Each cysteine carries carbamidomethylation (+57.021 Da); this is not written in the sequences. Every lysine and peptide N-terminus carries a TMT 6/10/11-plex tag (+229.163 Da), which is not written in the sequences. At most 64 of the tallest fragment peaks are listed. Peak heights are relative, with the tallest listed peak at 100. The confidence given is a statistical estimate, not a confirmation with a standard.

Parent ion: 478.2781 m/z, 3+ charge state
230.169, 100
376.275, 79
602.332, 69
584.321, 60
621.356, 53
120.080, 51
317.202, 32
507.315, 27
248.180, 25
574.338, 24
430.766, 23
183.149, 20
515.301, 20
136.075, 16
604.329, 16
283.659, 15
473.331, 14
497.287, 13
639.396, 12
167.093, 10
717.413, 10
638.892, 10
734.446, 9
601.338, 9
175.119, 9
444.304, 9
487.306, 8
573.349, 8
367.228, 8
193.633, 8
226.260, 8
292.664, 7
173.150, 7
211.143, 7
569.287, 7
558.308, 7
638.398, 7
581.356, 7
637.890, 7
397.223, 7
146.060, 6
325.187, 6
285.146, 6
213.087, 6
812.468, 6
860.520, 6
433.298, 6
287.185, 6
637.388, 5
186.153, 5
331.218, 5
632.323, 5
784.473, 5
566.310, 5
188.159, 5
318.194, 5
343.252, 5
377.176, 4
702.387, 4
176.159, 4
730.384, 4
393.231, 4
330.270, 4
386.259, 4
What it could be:
- SPTSPLNMK (confidence 0.99)
Modifications: only the fixed ones; From protein: SWI/SNF-related matrix-associated actin-dependent regulator of chromatin subfamily A member 1 (SMARCA1, P28370); Organism: Homo sapiens; Observed mass: 1431.812 Da; Stretches of unproven order: P2-T3
Fragment matches:
183.149: internal PL-CO
211.143: internal PL
230.169: cleaved tag
317.202: b1
325.187: internal PLN
376.275: y1
386.259: a2
487.306: a3
497.287: b3-H2O
507.315: y2
515.301: b3
574.338: a4
584.321: b4-H2O
602.332: b4
604.329: y3-NH3
621.356: y3
717.413: y4-NH3
734.446: y4
784.473: a6
812.468: b6

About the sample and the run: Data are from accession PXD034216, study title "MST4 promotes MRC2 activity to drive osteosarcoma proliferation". The sample comes from Homo sapiens. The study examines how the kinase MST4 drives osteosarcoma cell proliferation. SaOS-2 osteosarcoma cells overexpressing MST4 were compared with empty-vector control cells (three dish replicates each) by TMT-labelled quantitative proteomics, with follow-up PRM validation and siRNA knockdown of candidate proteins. Experimental condition: strain: SaOS-2; material: osteosarcoma cells; tmt mix: MST4 overexpression and empty vector control, three replicates each. Enzyme: trypsin. Acquired on Orbitrap Fusion with HCD.